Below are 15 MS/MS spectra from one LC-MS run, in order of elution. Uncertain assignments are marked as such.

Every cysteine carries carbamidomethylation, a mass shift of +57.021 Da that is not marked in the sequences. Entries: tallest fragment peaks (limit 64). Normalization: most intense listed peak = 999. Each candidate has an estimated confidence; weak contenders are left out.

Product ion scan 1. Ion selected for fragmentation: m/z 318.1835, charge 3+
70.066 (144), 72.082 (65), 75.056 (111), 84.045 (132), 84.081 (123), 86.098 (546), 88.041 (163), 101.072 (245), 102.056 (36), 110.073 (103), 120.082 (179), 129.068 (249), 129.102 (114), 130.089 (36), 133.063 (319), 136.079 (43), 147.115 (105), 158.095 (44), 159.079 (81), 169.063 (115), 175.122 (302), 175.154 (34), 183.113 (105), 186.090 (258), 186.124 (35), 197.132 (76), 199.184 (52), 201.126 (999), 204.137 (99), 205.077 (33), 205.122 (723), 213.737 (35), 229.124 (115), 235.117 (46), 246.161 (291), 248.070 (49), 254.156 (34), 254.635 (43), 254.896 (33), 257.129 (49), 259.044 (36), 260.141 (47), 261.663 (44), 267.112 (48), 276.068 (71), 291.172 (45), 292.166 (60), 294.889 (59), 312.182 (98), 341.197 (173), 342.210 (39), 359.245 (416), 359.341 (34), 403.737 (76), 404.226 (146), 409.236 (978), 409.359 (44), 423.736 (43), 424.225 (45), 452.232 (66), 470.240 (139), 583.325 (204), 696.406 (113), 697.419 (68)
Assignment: GAQLIHADK
How sure: secure
Share of listed intensity explained: 29%; Cleavages seen: 5 of 8; Species: Homo sapiens; Observed mass: 951.529 Da; Peptide ends: one end was not made by the enzyme; Stretches of unproven order: G1-A2, H6-D8
Interpreted peaks: immonium L/I at 86.098 | b2 at 129.068 | a2 at 101.072 | y5 at 583.325 | immonium D at 88.041 | y7-17^2 at 404.226 | y4 at 470.240 | immonium Q-17 at 84.045 | immonium K-17 at 84.081 | y1-18 at 129.102 | y6 at 696.406 | y1 at 147.115 | immonium H at 110.073 | p-18^3 at 312.182 | y7-18^2 at 403.737 | y4-18 at 452.232 | y5^2 at 292.166 | b3 at 257.129 | y1-17 at 130.089

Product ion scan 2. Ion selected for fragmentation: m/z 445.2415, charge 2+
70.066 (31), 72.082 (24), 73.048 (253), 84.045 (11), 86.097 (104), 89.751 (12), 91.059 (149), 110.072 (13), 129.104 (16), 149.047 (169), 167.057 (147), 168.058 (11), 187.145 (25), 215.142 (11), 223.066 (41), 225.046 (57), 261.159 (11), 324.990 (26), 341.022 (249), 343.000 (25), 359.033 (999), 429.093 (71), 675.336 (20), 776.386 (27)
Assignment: ITEDVQGK
How sure: uncertain
Observed mass: 888.468 Da
Interpreted peaks: immonium L/I at 86.097 | y7 at 776.386 | a2 at 187.145 | immonium V at 72.082 | y6 at 675.336 | y1-18 at 129.104 | immonium E-18 at 84.045 | b2 at 215.142

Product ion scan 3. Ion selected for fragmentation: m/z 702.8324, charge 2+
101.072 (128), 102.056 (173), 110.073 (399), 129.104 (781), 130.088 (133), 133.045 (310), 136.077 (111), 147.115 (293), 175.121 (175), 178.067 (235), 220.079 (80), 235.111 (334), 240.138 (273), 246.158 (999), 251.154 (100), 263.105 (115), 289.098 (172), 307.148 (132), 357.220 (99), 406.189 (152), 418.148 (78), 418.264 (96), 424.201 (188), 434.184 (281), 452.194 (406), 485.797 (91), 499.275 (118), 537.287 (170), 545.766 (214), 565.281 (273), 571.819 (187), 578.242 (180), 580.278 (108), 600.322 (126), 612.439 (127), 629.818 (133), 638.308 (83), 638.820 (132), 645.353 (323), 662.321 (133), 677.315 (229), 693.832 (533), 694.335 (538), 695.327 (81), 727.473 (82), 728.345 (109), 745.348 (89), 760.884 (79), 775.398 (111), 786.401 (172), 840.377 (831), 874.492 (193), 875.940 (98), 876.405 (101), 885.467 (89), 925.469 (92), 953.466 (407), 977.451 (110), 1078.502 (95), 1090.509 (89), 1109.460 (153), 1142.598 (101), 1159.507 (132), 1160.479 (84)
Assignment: EGGAHIYVCGDAR
How sure: secure
Share of listed intensity explained: 43%; Cleavages seen: 8 of 12; Species: Homo sapiens; Observed mass: 1403.650 Da; Peptide ends: one end was not made by the enzyme; Stretches of unproven order: G2-A4, C9-D11
Interpreted peaks: y2 at 246.158 | y7 at 840.377 | y8 at 953.466 | b5 at 452.194 | immonium H at 110.073 | immonium C(cam) at 133.045 | b5-18 at 434.184 | b6 at 565.281 | y6 at 677.315 | y9^2 at 545.766 | a5 at 424.201 | y5 at 578.242 | y1 at 175.121 | a1 at 102.056 | a6 at 537.287 | b11 at 1159.507 | immonium Y at 136.077 | b7 at 728.345 | y12^2 at 638.308

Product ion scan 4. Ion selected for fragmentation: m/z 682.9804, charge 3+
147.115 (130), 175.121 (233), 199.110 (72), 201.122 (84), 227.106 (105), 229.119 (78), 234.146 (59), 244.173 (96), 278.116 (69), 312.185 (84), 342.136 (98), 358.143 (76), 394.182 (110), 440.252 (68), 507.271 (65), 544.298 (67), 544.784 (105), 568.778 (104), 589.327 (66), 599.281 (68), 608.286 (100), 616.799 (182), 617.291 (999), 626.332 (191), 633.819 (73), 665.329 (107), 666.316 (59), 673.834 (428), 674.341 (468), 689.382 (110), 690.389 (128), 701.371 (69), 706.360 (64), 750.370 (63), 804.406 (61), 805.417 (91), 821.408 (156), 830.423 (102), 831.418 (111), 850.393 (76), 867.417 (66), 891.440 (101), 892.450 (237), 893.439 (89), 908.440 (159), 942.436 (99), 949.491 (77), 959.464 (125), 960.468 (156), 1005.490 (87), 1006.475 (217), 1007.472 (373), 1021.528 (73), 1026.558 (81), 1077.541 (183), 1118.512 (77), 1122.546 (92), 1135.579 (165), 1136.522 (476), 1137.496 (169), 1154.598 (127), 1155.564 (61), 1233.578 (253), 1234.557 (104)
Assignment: YGGAGDASSGFHGGHFVHMR
How sure: outside chance
Observed mass: 2045.919 Da
Interpreted peaks: y1 at 175.121 | y19^2 at 942.436 | b3 at 278.116

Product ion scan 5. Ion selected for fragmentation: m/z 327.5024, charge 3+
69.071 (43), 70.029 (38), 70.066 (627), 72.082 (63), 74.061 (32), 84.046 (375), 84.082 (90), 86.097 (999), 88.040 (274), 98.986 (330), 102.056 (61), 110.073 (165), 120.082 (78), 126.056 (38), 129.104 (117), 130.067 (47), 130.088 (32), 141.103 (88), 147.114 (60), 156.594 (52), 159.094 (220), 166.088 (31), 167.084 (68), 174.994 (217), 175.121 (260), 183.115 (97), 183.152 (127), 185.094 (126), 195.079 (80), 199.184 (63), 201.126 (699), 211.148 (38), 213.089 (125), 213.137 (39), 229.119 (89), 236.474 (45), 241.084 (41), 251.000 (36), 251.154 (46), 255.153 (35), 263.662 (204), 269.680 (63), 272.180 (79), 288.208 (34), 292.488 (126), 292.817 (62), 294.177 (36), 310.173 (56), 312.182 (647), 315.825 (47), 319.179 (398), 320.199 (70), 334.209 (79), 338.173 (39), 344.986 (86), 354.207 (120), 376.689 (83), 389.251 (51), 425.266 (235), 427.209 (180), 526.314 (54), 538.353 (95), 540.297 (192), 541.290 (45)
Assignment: DLDPLDHR
How sure: secure
Share of listed intensity explained: 56%; Cleavages seen: 6 of 7; Species: Homo sapiens; Observed mass: 979.485 Da; Peptide ends: one end was not made by the enzyme; Stretches of unproven order: D1-L2
Interpreted peaks: immonium L/I at 86.097 | a2 at 201.126 | y2 at 312.182 | immonium P at 70.066 | y5^2 at 319.179 | a1 at 88.040 | y1 at 175.121 | y4 at 540.297 | y3 at 427.209 | immonium H at 110.073 | internal-PL-28 at 183.152 | internal-DP-28 at 185.094 | internal-DP at 213.089 | b2 at 229.119 | y6^2 at 376.689 | y5-18^2 at 310.173 | y2^2 at 156.594 | internal-PL at 211.148

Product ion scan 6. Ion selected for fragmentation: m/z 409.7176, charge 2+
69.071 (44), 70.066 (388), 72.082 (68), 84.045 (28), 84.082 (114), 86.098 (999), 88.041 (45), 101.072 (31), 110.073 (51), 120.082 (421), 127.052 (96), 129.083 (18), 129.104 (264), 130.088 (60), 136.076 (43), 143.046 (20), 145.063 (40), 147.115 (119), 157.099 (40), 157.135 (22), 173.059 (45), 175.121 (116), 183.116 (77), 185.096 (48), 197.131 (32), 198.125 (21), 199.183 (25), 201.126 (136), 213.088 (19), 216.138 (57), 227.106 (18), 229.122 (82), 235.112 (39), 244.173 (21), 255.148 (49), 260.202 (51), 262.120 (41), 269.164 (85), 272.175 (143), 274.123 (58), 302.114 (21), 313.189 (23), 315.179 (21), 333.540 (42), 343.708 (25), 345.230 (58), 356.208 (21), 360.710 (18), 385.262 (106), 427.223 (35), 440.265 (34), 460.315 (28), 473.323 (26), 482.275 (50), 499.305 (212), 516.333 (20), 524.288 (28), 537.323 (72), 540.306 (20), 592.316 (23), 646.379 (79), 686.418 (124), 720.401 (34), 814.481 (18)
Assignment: GDFNLPR
How sure: secure
Share of listed intensity explained: 53%; Cleavages seen: 5 of 6; Species: Homo sapiens; Observed mass: 817.421 Da; Peptide ends: one end was not made by the enzyme; Stretches of unproven order: G1-D2
Interpreted peaks: immonium L/I at 86.098 | immonium F at 120.082 | immonium P at 70.066 | y4 at 499.305 | y2 at 272.175 | y1 at 175.121 | y3 at 385.262 | y5 at 646.379 | y4-17 at 482.275 | y2-17 at 255.148 | b2 at 173.059 | immonium D at 88.041 | internal-FN at 262.120 | a2 at 145.063 | b3-18 at 302.114 | y5-17^2 at 315.179

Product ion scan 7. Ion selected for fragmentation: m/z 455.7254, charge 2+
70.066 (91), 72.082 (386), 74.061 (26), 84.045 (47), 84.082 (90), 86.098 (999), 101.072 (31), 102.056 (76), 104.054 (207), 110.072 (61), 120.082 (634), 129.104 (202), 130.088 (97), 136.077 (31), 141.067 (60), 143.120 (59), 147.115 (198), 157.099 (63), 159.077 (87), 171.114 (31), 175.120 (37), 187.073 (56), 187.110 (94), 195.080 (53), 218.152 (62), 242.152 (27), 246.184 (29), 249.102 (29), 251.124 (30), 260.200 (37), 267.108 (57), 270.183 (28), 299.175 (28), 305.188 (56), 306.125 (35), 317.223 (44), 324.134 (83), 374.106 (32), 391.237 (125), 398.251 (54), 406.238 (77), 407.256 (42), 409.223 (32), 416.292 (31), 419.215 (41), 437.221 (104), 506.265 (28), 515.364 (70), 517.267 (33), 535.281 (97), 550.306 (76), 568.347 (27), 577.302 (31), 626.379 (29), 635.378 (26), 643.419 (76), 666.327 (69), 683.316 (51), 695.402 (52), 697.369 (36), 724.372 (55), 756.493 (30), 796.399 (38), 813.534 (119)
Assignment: GEFADPFK
How sure: probable
Share of listed intensity explained: 32%; Cleavages seen: 5 of 7; Species: Homo sapiens; Observed mass: 909.436 Da; Peptide ends: one end was not made by the enzyme; Stretches of unproven order: G1-E2, P6-F7
Interpreted peaks: immonium F at 120.082 | y1-18 at 129.104 | y1 at 147.115 | y3 at 391.237 | y1-17 at 130.088 | immonium P at 70.066 | immonium K-17 at 84.082 | a2 at 159.077 | immonium E at 102.056 | b2 at 187.073 | y6 at 724.372 | immonium E-18 at 84.045 | y5 at 577.302 | y4 at 506.265

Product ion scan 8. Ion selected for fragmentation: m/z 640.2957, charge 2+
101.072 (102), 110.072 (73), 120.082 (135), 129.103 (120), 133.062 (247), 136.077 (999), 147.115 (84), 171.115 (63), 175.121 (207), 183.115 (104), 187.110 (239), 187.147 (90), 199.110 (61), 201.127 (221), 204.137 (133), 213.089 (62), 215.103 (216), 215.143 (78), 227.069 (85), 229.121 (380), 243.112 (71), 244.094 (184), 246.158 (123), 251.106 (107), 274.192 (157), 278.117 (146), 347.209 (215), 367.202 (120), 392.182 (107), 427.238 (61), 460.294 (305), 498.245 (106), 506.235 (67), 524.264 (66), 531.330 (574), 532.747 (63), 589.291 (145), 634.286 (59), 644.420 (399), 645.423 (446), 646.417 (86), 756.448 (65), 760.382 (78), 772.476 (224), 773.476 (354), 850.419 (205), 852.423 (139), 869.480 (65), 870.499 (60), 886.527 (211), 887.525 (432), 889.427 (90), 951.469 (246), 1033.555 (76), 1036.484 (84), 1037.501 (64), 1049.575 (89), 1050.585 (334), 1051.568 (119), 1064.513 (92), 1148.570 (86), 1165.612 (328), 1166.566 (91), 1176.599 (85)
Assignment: DQFEYVMYGK
How sure: probable
Share of listed intensity explained: 23%; Cleavages seen: 7 of 9; Species: Homo sapiens; Observed mass: 1278.577 Da; Peptide ends: one end was not made by the enzyme; Stretches of unproven order: D1-Q2, Y5-V6
Interpreted peaks: immonium Y at 136.077 | y2-17 at 187.110 | b2 at 244.094 | immonium F at 120.082 | y2 at 204.137 | y1-18 at 129.103 | y3 at 367.202 | y4 at 498.245 | immonium Q at 101.072 | y7 at 889.427 | b2-17 at 227.069 | y1 at 147.115 | y8 at 1036.484 | y6 at 760.382

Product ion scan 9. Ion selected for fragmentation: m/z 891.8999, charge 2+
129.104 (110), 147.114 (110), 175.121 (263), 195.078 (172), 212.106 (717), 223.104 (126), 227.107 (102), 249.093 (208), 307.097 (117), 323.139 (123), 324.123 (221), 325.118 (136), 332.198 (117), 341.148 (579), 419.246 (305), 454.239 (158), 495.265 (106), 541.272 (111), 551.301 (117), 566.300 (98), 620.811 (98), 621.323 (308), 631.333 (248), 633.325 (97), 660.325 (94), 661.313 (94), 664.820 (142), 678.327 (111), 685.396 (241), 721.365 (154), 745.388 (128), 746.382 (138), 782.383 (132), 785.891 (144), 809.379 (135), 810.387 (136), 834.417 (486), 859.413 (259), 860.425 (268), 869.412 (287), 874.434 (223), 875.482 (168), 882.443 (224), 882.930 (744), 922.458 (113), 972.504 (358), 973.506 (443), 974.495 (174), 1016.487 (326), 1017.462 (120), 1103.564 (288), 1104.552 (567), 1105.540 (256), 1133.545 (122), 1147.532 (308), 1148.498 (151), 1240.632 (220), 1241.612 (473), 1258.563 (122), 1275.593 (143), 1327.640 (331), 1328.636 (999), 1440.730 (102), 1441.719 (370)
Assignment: EGSSFQMFSSEAYGQK
How sure: probable
Share of listed intensity explained: 13%; Cleavages seen: 9 of 15; Species: Homo sapiens; Observed mass: 1781.785 Da; Peptide ends: one end was not made by the enzyme; Stretches of unproven order: E1-F5, S10-E11, G14-Q15
Interpreted peaks: y9 at 1016.487 | y10 at 1147.532 | y8 at 869.412 | y11 at 1275.593 | y7 at 782.383 | y11-17 at 1258.563 | y3 at 332.198 | y6-17 at 678.327 | y1 at 147.114 | y1-18 at 129.104 | y4 at 495.265 | y5 at 566.300

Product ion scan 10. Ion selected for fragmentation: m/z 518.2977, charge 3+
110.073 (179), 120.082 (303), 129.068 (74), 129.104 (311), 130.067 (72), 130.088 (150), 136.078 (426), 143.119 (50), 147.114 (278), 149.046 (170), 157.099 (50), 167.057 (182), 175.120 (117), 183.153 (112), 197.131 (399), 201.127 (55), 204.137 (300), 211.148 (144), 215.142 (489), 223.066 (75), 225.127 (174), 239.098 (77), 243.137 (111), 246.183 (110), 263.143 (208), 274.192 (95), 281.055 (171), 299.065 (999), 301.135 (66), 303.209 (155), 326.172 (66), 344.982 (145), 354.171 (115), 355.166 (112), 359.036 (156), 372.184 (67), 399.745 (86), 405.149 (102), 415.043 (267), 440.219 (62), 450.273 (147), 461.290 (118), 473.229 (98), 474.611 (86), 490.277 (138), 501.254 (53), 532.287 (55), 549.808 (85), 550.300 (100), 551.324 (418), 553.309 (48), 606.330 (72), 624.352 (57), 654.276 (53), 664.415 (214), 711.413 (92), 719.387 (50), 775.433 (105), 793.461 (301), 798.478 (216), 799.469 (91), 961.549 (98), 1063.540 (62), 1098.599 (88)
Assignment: MPIIHYPNEVIVK
How sure: probable
Share of listed intensity explained: 21%; Cleavages seen: 6 of 12; Species: Homo sapiens; Observed mass: 1551.871 Da; Peptide ends: one end was not made by the enzyme; Stretches of unproven order: P2-I4, P7-I11
Interpreted peaks: immonium Y at 136.078 | y1-18 at 129.104 | y1 at 147.114 | y7 at 798.478 | immonium H at 110.073 | y1-17 at 130.088 | y2 at 246.183 | y8 at 961.549 | y12^2 at 711.413 | y9 at 1098.599 | y7^2 at 399.745 | y9^2 at 549.808

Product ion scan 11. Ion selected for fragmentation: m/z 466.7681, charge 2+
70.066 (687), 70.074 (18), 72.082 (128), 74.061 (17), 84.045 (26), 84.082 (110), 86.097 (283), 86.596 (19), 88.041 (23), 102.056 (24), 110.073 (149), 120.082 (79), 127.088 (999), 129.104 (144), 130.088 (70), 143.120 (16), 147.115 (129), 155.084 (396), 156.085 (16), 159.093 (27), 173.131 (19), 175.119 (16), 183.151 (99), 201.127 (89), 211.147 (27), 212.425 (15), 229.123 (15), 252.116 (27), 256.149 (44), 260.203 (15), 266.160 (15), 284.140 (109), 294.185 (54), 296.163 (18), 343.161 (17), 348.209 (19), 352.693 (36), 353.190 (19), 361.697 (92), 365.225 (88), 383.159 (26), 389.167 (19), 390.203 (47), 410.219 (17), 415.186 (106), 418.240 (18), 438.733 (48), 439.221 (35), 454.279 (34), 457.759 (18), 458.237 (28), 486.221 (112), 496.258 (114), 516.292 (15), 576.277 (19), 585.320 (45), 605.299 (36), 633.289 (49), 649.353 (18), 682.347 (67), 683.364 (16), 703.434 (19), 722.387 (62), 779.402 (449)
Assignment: PLHMGLHK
How sure: probable
Share of listed intensity explained: 36%; Cleavages seen: 6 of 7; Species: Homo sapiens; Observed mass: 931.522 Da; Peptide ends: one end was not made by the enzyme; Stretches of unproven order: G5-L6
Interpreted peaks: immonium P at 70.066 | immonium L/I at 86.097 | immonium H at 110.073 | y1-18 at 129.104 | y1 at 147.115 | immonium K-17 at 84.082 | a2 at 183.151 | y6^2 at 361.697 | y1-17 at 130.088 | y6 at 722.387 | y5 at 585.320 | internal-LHMG at 439.221 | y4 at 454.279 | b2 at 211.147 | b3 at 348.209 | p-18^2 at 457.759 | y7^2 at 418.240 | b6 at 649.353

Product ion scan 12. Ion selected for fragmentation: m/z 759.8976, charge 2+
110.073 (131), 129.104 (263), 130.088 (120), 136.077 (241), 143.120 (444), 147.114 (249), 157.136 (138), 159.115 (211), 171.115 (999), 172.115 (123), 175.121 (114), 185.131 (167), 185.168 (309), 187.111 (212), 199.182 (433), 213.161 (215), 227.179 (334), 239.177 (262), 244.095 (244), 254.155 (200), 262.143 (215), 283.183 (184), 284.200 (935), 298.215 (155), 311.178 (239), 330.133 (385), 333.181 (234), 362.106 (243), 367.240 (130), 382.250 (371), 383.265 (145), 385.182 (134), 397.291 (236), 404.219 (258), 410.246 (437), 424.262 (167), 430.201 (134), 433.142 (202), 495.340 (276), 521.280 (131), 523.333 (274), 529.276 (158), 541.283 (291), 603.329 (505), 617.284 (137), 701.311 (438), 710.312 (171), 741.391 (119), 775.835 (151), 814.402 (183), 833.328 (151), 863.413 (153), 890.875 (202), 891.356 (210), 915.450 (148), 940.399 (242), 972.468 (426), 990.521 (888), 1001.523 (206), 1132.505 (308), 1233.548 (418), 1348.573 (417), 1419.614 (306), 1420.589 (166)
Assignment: SVENVPCIVTLCK
How sure: favoured
Observed mass: 1517.781 Da
Interpreted peaks: y8 at 990.521 | y5-17 at 603.329 | y1-18 at 129.104 | y1 at 147.114 | b2 at 187.111 | a2 at 159.115 | b4 at 430.201 | y4 at 521.280 | y1-17 at 130.088

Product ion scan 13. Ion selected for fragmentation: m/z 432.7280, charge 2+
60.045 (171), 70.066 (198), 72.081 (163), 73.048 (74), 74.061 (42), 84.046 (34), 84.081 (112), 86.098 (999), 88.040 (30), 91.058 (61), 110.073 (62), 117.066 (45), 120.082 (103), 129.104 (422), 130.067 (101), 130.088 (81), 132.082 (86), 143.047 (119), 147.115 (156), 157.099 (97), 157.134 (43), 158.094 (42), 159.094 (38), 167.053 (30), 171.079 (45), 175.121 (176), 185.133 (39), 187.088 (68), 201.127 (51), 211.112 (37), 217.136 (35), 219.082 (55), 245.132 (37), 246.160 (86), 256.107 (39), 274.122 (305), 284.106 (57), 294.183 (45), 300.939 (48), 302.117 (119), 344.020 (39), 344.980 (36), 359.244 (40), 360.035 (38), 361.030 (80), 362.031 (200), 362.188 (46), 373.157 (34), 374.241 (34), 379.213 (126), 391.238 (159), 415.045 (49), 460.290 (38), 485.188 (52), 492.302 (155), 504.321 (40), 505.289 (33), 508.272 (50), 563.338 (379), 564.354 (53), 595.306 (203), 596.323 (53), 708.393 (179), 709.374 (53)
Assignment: DWAIFGR
How sure: probable
Share of listed intensity explained: 39%; Cleavages seen: 4 of 6; Species: Homo sapiens; Observed mass: 863.441 Da; Peptide ends: one end was not made by the enzyme; Stretches of unproven order: D1-W2, F5-G6
Interpreted peaks: immonium L/I at 86.098 | y5 at 563.338 | a2 at 274.122 | y1 at 175.121 | y4 at 492.302 | y3 at 379.213 | b2 at 302.117 | immonium F at 120.082 | b2-18 at 284.106 | y3-17 at 362.188 | y1-17 at 158.094 | immonium W at 159.094 | b3 at 373.157 | a1 at 88.040

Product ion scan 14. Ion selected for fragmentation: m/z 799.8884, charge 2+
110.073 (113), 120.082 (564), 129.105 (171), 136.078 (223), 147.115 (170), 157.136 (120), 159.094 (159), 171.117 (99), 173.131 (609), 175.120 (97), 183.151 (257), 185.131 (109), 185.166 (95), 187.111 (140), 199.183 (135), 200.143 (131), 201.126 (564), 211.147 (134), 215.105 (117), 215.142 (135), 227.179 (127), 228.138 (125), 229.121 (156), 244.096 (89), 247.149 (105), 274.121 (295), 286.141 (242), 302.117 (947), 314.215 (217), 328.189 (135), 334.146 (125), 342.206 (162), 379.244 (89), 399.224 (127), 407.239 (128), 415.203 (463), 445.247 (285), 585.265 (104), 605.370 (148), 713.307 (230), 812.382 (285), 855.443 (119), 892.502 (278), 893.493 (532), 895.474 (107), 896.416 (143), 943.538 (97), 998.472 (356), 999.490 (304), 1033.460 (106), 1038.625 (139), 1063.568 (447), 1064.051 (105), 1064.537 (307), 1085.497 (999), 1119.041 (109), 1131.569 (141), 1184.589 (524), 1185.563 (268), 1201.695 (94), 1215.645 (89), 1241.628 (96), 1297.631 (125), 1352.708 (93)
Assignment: DWLVSWVQSYCR
How sure: secure
Share of listed intensity explained: 29%; Cleavages seen: 7 of 11; Species: Homo sapiens; Observed mass: 1597.762 Da; Peptide ends: one end was not made by the enzyme; Stretches of unproven order: D1-W2, Q8-C11
Interpreted peaks: y8 at 1085.497 | b2 at 302.117 | b3 at 415.203 | y7 at 998.472 | a2 at 274.121 | y6 at 812.382 | y5 at 713.307 | immonium Y at 136.078 | immonium W at 159.094 | y10 at 1297.631 | y1 at 175.120

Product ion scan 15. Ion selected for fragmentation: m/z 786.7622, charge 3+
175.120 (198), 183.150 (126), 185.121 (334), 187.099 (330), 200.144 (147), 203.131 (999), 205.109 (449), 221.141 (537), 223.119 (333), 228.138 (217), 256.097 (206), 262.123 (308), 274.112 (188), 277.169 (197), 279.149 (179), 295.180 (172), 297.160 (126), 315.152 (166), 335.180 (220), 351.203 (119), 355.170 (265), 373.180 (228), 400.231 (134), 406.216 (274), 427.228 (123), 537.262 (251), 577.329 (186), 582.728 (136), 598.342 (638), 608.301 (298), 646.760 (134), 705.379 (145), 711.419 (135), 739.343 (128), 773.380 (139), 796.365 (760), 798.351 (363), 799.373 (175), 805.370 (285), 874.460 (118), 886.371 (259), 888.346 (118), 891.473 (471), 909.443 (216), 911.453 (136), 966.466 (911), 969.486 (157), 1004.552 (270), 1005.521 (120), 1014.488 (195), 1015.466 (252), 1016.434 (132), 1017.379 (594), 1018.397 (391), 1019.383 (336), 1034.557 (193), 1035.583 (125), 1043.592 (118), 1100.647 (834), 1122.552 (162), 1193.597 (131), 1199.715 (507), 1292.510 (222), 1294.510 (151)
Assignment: SPEPGFSLAQLNLIWQLTDTK
How sure: favoured
Observed mass: 2357.265 Da
Interpreted peaks: y7 at 891.473 | y8 at 1004.552 | b10 at 1014.488 | y5 at 577.329 | y6 at 705.379

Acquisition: Species: Homo sapiens. Recorded for this sample: strain: HK-2; material: cells; treatment: sodium oxalate. Enzyme: trypsin. The instrument in this experiment was Q Exactive; ions were fragmented by HCD.